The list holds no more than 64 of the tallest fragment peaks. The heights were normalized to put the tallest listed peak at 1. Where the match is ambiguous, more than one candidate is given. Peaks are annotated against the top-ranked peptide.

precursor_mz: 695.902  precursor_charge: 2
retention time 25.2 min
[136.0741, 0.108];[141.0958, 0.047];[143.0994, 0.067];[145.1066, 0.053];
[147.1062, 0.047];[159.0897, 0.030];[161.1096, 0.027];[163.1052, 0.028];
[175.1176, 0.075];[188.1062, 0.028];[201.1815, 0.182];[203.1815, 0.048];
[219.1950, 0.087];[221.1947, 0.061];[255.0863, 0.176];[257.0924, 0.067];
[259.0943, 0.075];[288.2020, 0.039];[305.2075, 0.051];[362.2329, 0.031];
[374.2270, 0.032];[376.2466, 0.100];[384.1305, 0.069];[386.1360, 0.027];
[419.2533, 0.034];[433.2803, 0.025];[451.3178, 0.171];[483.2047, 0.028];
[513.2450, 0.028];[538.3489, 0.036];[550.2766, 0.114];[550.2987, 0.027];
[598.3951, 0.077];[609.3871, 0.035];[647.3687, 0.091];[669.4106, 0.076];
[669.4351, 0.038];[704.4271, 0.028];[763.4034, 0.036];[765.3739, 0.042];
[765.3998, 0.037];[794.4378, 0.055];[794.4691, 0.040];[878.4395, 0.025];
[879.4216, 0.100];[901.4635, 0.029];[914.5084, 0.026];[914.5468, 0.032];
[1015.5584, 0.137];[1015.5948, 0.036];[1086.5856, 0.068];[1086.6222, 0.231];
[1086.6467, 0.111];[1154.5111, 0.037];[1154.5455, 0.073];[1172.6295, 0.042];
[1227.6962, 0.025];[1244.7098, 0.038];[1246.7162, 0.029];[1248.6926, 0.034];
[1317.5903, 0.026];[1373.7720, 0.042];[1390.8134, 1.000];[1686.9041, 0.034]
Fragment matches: 159.0897 = immonium W | 175.1176 = y(1) | 305.2075 = cleaved tag | 376.2466 = b(1) | 914.5084 = y(8) | 1015.5584 = y(9)
Ranked matches:
* [iTRAQ8plex]-ATLNVGIGWR (high)
Mods: an iTRAQ 8-plex tag on the N-terminus
Intensity explained: 9%
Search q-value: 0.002
Order not shown by the fragments: L3-W9

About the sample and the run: The sample was prepared from Arachis hypogaea. Conditions of this sample: run type: fraction series; material: shell; extract: high-pH reversed-phase peptide fraction; itraq channels: mixed treatment conditions. The proteins underwent trypsin digestion. These spectra were measured on TripleTOF 5600.